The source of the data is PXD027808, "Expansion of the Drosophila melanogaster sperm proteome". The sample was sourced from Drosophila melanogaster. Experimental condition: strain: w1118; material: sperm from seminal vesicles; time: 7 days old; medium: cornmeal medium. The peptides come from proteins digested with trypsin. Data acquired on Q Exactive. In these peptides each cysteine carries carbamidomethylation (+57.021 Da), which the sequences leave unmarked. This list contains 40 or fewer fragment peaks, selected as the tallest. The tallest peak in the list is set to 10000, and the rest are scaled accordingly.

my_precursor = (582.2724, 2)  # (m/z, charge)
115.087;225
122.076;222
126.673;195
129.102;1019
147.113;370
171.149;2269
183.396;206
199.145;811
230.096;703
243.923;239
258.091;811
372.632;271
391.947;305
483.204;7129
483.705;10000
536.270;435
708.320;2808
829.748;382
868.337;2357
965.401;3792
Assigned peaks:
y1-H2O 129.102
y1 147.113
a2 171.149
b2 199.145
int(PC-CO) 230.096
int(PC) 258.091
y9++ 483.204
y5 536.270
y7 708.320
y9 965.401
Top candidate: VVPCGDSTNSK
Certainty: 0.99
Other contenders: n/a
Modified residues: only the fixed ones
Formula: C46H78N14O19S
Theoretical neutral mass: 1162.5288 Da
Precursor mass error: +1.2 ppm
Explained intensity: 58%
Cleavages seen: 4 of 10
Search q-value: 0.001
Order not fixed by the main ion series: P3-C4, G5-D6, S7-S10